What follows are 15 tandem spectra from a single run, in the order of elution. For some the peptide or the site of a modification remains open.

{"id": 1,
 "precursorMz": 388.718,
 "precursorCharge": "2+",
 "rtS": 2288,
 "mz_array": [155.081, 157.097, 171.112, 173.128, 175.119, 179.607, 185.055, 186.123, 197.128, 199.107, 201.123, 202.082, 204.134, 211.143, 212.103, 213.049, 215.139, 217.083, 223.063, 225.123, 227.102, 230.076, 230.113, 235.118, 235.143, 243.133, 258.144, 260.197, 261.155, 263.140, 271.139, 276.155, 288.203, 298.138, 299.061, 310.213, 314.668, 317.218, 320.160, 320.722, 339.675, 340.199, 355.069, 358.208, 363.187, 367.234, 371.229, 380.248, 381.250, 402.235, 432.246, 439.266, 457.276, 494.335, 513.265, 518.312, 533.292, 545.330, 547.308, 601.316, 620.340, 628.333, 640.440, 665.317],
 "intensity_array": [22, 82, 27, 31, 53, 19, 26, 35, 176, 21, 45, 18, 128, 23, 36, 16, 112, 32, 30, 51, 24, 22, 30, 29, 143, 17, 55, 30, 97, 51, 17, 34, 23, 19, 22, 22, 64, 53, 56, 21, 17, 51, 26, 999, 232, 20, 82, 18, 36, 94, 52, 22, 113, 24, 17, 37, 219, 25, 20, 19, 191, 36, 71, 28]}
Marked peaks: 204.134: y2, 261.155: y3, 358.208: y4, 179.607: y4 2+, 457.276: y5, 620.340: y6, 157.097: b2, 320.160: b3, 186.123: y2-H2O, 340.199: y4-H2O, 212.103: internal PGG
Ranked matches:
1. GVYVPGGK: high
Theoretical neutral mass: 775.4228 Da | Peptide ends: one end was not made by the enzyme

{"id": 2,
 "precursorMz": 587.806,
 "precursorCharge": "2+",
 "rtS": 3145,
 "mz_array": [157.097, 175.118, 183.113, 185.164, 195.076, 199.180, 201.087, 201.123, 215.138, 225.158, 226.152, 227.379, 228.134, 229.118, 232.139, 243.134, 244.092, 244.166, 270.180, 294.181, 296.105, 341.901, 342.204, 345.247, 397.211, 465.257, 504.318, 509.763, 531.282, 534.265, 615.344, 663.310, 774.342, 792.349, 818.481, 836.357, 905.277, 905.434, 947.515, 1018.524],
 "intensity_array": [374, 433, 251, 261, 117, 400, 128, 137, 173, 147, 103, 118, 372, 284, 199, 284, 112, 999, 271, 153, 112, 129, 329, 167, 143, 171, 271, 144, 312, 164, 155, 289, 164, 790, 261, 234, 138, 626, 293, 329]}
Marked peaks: 397.211: y3, 534.265: y4, 663.310: y5, 792.349: y6, 905.434: y7, 1018.524: y8, 509.763: y8 2+, 157.097: b2, 270.180: b3, 774.342: y6-H2O
Ranked matches:
1. GVLIEEHYSK: high
Theoretical neutral mass: 1173.6030 Da | Peptide ends: one end was not made by the enzyme

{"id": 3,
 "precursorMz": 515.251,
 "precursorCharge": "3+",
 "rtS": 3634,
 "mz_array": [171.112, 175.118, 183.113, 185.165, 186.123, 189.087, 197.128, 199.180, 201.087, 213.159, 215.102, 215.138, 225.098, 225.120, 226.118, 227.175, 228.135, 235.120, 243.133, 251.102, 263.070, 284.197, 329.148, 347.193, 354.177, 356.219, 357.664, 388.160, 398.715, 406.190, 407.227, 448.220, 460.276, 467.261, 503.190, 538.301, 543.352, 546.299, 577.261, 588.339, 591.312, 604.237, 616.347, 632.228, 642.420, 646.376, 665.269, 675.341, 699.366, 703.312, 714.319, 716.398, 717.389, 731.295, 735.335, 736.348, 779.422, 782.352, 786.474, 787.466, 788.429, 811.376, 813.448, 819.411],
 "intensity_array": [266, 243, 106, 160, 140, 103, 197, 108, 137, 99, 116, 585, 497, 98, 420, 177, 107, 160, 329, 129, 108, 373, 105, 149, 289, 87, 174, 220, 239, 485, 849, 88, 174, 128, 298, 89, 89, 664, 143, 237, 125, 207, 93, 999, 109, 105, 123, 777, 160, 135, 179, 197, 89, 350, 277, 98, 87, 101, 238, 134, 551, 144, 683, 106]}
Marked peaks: 347.193: y3, 460.276: y4, 588.339: y5, 716.398: y6, 813.448: y7, 407.227: y7 2+, 225.098: b2, 388.160: b3, 503.190: b4, 632.228: b5, 731.295: b6, 699.366: y6-NH3, 398.715: y7-NH3 2+, 604.237: a5, 354.177: internal PQQ, 467.261: internal PQQI, 538.301: internal PQQIA
Ranked matches:
1. SHYDEVPQQIAEK: high
Theoretical neutral mass: 1542.7314 Da | Peptide ends: one end was not made by the enzyme

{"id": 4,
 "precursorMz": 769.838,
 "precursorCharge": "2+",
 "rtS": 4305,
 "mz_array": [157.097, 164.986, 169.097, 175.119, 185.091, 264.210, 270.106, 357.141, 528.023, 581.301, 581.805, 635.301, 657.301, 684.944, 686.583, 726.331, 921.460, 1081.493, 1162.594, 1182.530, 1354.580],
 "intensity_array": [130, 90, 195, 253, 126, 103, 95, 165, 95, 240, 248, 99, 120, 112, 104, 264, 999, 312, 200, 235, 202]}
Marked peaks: 175.119: y1, 921.460: y8, 1081.493: y9, 1182.530: y10, 1354.580: y12, 726.331: y13 2+, 185.091: b2, 357.141: b4, 157.097: a2, 270.106: internal PGD
Ranked matches:
1. SPGDTC[Carbamidomethyl]PVC[Carbamidomethyl]GGIYR: fairly high
Theoretical neutral mass: 1537.6653 Da | Peptide ends: one end was not made by the enzyme

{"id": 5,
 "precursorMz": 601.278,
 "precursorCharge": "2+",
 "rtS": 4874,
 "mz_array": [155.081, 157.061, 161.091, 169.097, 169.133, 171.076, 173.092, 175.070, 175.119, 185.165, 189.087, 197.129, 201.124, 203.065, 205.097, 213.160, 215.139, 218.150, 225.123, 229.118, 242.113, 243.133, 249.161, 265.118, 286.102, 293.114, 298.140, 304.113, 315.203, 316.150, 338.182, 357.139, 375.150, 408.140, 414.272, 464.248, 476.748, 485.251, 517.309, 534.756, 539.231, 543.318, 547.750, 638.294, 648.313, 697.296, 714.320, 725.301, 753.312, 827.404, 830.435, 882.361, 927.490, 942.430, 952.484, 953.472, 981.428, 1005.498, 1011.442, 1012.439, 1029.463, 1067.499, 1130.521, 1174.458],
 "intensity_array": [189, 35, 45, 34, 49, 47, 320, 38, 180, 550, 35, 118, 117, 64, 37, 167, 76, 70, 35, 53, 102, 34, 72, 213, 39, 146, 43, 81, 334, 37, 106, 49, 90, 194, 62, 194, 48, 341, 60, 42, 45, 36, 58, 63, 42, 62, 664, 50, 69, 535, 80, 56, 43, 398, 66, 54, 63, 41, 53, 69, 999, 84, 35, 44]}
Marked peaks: 175.119: y1, 338.182: y2, 485.251: y3, 714.320: y5, 827.404: y6, 942.430: y7, 1029.463: y8, 1130.521: y9, 173.092: b2, 375.150: b4, 697.296: y5-NH3, 1012.439: y8-NH3, 155.081: b2-H2O, 242.113: b3-H2O, 357.139: b4-H2O, 161.091: internal TS-CO, 171.076: internal TS-H2O, 175.070: internal SD-CO, 189.087: internal TS, 201.124: internal DL-CO, 203.065: internal SD, 229.118: internal DL, 286.102: internal TSD-H2O, 298.140: internal SDL-H2O, 304.113: internal TSD, 316.150: internal SDL
Ranked matches:
1. ATSDLNDFYR: high
Theoretical neutral mass: 1200.5411 Da | Peptide ends: one end was not made by the enzyme

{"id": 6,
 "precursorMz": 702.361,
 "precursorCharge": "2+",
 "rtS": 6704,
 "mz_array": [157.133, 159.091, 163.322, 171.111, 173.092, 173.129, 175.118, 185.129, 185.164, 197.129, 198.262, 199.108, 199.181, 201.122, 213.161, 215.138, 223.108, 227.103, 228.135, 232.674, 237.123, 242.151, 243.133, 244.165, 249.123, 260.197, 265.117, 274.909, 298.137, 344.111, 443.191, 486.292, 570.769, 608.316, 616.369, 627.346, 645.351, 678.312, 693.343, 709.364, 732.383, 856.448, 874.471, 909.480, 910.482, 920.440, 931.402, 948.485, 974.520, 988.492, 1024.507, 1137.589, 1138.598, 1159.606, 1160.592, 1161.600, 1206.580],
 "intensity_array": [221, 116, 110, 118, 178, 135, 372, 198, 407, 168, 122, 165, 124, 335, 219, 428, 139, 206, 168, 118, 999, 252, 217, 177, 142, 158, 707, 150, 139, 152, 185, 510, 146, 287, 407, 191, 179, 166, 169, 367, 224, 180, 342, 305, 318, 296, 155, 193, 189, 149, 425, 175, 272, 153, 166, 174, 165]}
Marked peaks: 175.118: y1, 608.316: y5, 709.364: y6, 909.480: y8, 1024.507: y9, 1137.589: y10, 265.117: b2, 693.343: b6, 237.123: a2, 910.482: y8 iso1, 1138.598: y10 iso1
Ranked matches:
1. TYIDSLTGVYNR with an M+2 precursor: fairly high
Theoretical neutral mass: 1400.6936 Da

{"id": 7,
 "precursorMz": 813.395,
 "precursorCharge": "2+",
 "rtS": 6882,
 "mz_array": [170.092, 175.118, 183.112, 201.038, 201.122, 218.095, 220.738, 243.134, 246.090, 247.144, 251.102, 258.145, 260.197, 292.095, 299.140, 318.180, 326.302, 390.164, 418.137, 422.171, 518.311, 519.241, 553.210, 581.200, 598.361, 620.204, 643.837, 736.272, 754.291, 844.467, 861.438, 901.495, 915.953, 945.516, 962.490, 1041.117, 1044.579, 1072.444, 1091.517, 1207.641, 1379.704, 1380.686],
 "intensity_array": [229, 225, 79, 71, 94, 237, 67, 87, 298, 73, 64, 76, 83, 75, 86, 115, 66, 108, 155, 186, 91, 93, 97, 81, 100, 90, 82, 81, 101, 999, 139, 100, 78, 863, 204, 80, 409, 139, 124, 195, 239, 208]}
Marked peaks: 175.118: y1, 518.311: y4, 844.467: y7, 945.516: y8, 1044.579: y9, 1207.641: y10, 1379.704: y12, 246.090: b2, 418.137: b4, 581.200: b5, 218.095: a2, 183.112: internal VT-H2O, 201.122: internal VT, 247.144: internal VF
Ranked matches:
1. NMGDYVTPQTPVFR with an M+1 precursor: high
Theoretical neutral mass: 1623.7715 Da

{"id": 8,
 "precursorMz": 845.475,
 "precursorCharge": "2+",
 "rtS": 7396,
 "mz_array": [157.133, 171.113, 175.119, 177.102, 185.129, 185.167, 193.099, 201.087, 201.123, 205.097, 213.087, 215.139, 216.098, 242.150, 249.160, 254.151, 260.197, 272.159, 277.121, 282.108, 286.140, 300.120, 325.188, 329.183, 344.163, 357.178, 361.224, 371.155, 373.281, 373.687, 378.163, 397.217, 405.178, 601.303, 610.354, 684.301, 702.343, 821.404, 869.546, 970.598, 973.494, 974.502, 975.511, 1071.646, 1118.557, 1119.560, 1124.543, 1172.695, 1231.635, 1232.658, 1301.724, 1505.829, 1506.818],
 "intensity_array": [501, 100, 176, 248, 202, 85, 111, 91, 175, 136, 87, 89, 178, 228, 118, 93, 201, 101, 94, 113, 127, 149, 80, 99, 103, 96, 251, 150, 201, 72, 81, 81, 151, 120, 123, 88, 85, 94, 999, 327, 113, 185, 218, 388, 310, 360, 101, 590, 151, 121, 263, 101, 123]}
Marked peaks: 260.197: y2, 373.281: y3, 869.546: y8, 970.598: y9, 1071.646: y10, 1172.695: y11, 1301.724: y12, 1505.829: y14, 185.129: b2, 242.150: b3, 821.404: b8, 601.303: b6-H2O, 702.343: b7-H2O, 157.133: a2, 171.113: internal IG, 177.102: internal GF-CO, 205.097: internal GF, 254.151: internal TAV-H2O, 272.159: internal TAV, 378.163: internal FET, 610.354: internal PQTAVL
Ranked matches:
1. AIGFETTTPQTAVLIK: high
Theoretical neutral mass: 1688.9349 Da | Peptide ends: one end was not made by the enzyme

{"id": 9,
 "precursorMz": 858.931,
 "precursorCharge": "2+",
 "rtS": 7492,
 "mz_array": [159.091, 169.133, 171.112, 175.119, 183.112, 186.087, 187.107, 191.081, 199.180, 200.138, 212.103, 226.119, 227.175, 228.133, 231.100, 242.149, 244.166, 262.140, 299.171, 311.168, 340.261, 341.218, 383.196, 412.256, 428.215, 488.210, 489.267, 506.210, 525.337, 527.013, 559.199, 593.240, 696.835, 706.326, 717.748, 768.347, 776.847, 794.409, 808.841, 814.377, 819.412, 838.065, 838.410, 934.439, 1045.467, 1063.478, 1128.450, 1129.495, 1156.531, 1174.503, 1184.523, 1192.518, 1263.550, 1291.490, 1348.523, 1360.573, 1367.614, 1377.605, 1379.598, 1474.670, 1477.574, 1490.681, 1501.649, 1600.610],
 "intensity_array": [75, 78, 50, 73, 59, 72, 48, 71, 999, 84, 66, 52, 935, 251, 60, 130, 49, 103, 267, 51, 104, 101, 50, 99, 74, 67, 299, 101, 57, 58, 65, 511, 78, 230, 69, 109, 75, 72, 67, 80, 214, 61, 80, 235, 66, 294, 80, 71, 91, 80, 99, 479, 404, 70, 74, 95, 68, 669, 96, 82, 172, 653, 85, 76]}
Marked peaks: 262.140: y2, 506.210: y4, 593.240: y5, 706.326: y6, 819.412: y7, 934.439: y8, 1063.478: y9, 1192.518: y10, 1263.550: y11, 1377.605: y12, 1490.681: y13, 227.175: b2, 340.261: b3, 525.337: b5, 1045.467: y9-H2O, 1174.503: y10-H2O, 1360.573: y12-NH3, 199.180: a2, 186.087: internal NA, 200.138: internal IN-CO, 228.133: internal IN, 299.171: internal INA, 341.218: internal IIN, 412.256: internal IINA, 428.215: internal INAE
Ranked matches:
1. IIINAEEDLLSDEDK: high
Theoretical neutral mass: 1715.8465 Da | Peptide ends: one end was not made by the enzyme

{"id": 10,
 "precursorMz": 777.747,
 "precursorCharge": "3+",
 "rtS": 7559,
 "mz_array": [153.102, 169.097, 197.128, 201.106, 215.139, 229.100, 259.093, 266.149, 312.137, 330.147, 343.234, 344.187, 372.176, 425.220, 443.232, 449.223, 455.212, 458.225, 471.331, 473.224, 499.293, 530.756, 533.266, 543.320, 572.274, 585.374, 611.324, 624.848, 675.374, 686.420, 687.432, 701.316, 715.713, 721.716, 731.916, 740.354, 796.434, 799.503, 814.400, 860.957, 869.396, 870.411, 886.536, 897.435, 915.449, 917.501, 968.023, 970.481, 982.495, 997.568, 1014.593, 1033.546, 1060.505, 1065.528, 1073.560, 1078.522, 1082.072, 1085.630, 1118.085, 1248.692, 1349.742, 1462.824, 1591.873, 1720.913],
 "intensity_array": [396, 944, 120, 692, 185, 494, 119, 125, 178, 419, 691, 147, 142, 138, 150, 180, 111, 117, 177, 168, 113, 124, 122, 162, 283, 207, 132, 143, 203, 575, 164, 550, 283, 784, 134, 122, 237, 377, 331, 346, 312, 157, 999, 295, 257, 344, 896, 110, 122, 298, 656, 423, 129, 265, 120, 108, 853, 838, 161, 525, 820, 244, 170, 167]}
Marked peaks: 343.234: y3, 471.331: y4, 585.374: y5, 686.420: y6, 799.503: y7, 886.536: y8, 1014.593: y9, 1085.630: y10, 543.320: y10 2+, 1248.692: y11, 624.848: y11 2+, 1349.742: y12, 675.374: y12 2+, 1462.824: y13, 731.916: y13 2+, 1591.873: y14, 796.434: y14 2+, 1720.913: y15, 860.957: y15 2+, 917.501: y16 2+, 968.023: y17 2+, 1033.546: y18 2+, 1082.072: y19 2+, 721.716: y19 3+, 169.097: b2, 266.149: b3, 611.324: b6, 982.495: b9, 997.568: y9-NH3, 1073.560: y19-NH3 2+, 1065.528: b10-H2O, 197.128: internal PV, 201.106: internal PM-CO, 215.139: internal TL, 229.100: internal PM, 259.093: internal EE, 312.137: internal PMT-H2O, 330.147: internal PMT, 372.176: internal LEE, 443.232: internal PMTL, 473.224: internal TLEE, 572.274: internal PMTLE, 701.316: internal PMTLEE
Ranked matches:
1. PAPMTLEEITYAQSLTNKPVK: high
Theoretical neutral mass: 2330.2192 Da

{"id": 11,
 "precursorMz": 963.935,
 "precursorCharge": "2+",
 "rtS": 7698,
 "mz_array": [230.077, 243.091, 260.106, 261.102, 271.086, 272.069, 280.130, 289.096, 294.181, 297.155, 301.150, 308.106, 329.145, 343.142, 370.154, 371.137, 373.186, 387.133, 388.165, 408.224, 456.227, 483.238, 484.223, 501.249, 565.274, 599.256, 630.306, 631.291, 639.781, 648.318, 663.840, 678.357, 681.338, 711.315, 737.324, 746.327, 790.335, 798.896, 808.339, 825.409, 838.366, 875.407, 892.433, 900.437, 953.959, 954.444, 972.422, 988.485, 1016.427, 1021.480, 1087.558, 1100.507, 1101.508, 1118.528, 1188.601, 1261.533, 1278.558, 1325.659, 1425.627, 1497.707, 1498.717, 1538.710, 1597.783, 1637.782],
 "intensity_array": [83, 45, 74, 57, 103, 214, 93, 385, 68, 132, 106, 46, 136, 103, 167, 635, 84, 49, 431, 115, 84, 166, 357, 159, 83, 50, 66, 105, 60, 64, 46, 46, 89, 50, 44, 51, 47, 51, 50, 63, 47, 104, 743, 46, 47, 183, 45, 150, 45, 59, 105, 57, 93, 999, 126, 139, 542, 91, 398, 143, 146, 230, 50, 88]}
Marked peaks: 294.181: y2, 408.224: y3, 681.338: y5, 892.433: y7, 1021.480: y8, 1118.528: y9, 1278.558: y10, 639.781: y10 2+, 1425.627: y11, 1538.710: y12, 1637.782: y13, 289.096: b2, 388.165: b3, 501.249: b4, 648.318: b5, 808.339: b6, 875.407: y7-NH3, 1101.508: y9-NH3, 1261.533: y10-NH3, 271.086: b2-H2O, 272.069: b2-NH3, 370.154: b3-H2O, 371.137: b3-NH3, 483.238: b4-H2O, 484.223: b4-NH3, 630.306: b5-H2O, 631.291: b5-NH3, 790.335: b6-H2O, 1016.427: b8-H2O, 261.102: a2, 260.106: internal C[Carbamidomethyl]V, 308.106: internal FC[Carbamidomethyl], 387.133: internal C[Carbamidomethyl]PE, 599.256: internal PNC[Carbamidomethyl]LN, 711.315: internal PEPNC[Carbamidomethyl]L, 746.327: internal PNC[Carbamidomethyl]LNF
Ranked matches:
1. QC[Carbamidomethyl]VLFC[Carbamidomethyl]PEPNC[Carbamidomethyl]LNFK with an M+1 precursor: fairly high
Theoretical neutral mass: 1924.8634 Da

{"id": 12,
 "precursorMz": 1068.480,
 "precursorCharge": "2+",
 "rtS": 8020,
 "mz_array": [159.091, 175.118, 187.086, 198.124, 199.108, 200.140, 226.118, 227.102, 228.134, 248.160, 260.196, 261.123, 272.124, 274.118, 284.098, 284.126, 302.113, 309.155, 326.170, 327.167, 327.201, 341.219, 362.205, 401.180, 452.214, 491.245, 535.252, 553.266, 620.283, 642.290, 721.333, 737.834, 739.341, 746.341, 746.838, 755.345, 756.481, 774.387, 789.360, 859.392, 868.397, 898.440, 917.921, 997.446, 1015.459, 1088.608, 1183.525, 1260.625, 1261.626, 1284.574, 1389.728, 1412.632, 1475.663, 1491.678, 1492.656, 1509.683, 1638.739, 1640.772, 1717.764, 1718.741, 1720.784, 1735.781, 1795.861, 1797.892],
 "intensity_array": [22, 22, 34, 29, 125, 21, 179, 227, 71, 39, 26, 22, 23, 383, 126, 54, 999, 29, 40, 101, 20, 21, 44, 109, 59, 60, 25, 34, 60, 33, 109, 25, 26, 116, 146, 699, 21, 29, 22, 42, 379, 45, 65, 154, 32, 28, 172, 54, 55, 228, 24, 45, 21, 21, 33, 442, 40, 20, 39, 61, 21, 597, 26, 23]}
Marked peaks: 248.160: y2, 362.205: y3, 491.245: y4, 620.283: y5, 721.333: y6, 868.397: y7, 997.446: y8, 1183.525: y9, 1284.574: y10, 1412.632: y11, 1509.683: y12, 755.345: y12 2+, 1638.739: y13, 1735.781: y14, 917.921: y15 2+, 302.113: b2, 401.180: b3, 1491.678: y12-H2O, 1492.656: y12-NH3, 746.341: y12-H2O 2+, 746.838: y12-NH3 2+, 1717.764: y14-H2O, 1718.741: y14-NH3, 859.392: y14-H2O 2+, 274.118: a2, 198.124: internal PQ-CO, 199.108: internal PE-CO, 226.118: internal PQ, 227.102: internal PE, 309.155: internal PQT-H2O, 326.170: internal VPE, 327.167: internal PQT, 452.214: internal PEPQ, 642.290: internal PQTWE, 739.341: internal PEPQTW, 789.360: internal PQTWEF, 159.091: Imm-W
Ranked matches:
1. DWVPEPQTWEFTEENTK: high
Theoretical neutral mass: 2134.9484 Da | Peptide ends: one end was not made by the enzyme

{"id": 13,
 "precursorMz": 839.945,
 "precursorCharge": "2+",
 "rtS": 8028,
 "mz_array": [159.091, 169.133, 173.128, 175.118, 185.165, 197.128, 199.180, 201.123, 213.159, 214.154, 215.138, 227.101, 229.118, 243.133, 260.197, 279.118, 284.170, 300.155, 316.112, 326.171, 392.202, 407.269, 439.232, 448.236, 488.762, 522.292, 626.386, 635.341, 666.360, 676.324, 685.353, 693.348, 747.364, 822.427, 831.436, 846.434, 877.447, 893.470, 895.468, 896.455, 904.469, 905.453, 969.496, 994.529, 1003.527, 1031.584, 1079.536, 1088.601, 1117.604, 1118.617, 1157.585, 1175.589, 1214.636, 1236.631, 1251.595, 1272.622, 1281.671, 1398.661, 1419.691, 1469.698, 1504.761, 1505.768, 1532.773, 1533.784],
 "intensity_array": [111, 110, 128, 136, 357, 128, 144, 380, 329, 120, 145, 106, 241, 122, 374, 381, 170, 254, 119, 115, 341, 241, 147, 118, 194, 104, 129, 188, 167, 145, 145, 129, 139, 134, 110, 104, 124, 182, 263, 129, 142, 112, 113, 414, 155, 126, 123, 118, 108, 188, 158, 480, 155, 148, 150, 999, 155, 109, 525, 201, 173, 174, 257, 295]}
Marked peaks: 260.197: y2, 407.269: y3, 522.292: y4, 685.353: y5, 284.170: b2, 666.360: b6, 895.468: b8, 448.236: b8 2+, 994.529: b9, 1157.585: b10, 1272.622: b11, 1419.691: b12, 1532.773: b13, 1533.784: y13-H2O, 877.447: b8-H2O, 439.232: b8-H2O 2+, 488.762: b9-H2O 2+, 831.436: precursor-NH3 2+
Ranked matches:
1. [Formyl]-VRPGVEQTVYDFIK: low

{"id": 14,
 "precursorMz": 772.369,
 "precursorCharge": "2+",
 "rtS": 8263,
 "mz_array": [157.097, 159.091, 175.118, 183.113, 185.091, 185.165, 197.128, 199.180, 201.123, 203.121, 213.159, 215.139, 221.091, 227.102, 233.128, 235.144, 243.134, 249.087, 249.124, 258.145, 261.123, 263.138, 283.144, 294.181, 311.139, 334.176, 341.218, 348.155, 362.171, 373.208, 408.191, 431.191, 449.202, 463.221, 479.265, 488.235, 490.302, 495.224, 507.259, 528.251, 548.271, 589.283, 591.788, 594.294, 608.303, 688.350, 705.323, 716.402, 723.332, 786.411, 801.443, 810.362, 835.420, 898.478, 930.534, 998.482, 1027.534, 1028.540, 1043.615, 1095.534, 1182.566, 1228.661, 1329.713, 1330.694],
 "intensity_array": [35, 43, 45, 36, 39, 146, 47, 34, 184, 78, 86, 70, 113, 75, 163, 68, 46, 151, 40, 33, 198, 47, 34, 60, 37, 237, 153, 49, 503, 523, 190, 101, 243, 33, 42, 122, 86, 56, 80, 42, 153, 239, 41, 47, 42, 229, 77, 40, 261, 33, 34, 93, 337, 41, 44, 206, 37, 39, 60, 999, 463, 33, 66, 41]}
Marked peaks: 373.208: y3, 488.235: y4, 589.283: y5, 688.350: y6, 835.420: y7, 998.482: y8, 1095.534: y9, 548.271: y9 2+, 1182.566: y10, 591.788: y10 2+, 249.087: b2, 362.171: b3, 449.202: b4, 258.145: y2-H2O, 431.191: b4-H2O, 221.091: a2, 334.176: a3, 157.097: internal SP-CO, 183.113: internal LS-H2O, 185.091: internal SP, 201.123: internal LS, 227.102: internal PE, 233.128: internal PY-CO, 261.123: internal PY, 283.144: internal YF-CO, 311.139: internal YF, 348.155: internal SPY, 408.191: internal PYF, 463.221: internal FVTD, 495.224: internal SPYF, 507.259: internal PYFV, 608.303: internal PYFVT, 723.332: internal PYFVTD
Ranked matches:
1. [Formyl]-GYLSPYFVTDPEK: fairly high
Theoretical neutral mass: 1542.7242 Da

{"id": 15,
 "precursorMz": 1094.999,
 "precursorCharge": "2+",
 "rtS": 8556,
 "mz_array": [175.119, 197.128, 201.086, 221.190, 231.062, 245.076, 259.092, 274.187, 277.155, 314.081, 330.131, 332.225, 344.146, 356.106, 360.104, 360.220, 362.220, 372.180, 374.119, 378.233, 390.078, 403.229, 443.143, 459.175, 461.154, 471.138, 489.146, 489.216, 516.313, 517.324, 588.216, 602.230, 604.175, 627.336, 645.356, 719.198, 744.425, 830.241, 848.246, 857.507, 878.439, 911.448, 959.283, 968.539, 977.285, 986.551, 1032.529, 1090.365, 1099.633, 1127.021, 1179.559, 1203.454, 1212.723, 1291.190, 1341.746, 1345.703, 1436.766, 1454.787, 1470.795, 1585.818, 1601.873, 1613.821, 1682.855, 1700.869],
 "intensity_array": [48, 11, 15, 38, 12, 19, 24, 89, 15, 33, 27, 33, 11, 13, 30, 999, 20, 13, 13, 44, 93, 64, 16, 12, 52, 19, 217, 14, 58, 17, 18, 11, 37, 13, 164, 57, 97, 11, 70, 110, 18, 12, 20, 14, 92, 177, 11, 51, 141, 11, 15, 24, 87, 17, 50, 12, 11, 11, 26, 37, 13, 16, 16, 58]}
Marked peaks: 175.119: y1, 274.187: y2, 403.229: y3, 516.313: y4, 645.356: y5, 744.425: y6, 857.507: y7, 986.551: y8, 1099.633: y9, 1212.723: y10, 1470.795: y12, 1585.818: y13, 1700.869: y14, 390.078: b3, 489.146: b4, 604.175: b5, 719.198: b6, 848.246: b7, 977.285: b8, 1090.365: b9, 1203.454: b10, 968.539: y8-H2O, 1682.855: y14-H2O, 471.138: b4-H2O, 959.283: b8-H2O, 461.154: a4, 231.062: internal DD, 245.076: internal DE, 259.092: internal EE, 330.131: internal VDD, 356.106: internal DEE-H2O, 360.104: internal DDE, 374.119: internal DEE
Ranked matches:
1. C[Pyro-carbamidomethyl]DMVDDEELLELVELEVR: medium

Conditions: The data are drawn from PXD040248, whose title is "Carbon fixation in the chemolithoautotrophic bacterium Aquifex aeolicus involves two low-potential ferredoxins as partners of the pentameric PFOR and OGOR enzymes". Sample species: Aquifex aeolicus. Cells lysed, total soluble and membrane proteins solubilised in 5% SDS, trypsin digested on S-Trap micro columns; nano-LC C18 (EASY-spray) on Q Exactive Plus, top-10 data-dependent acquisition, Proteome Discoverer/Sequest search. Proteolytic enzyme: trypsin. Dissociation method: HCD.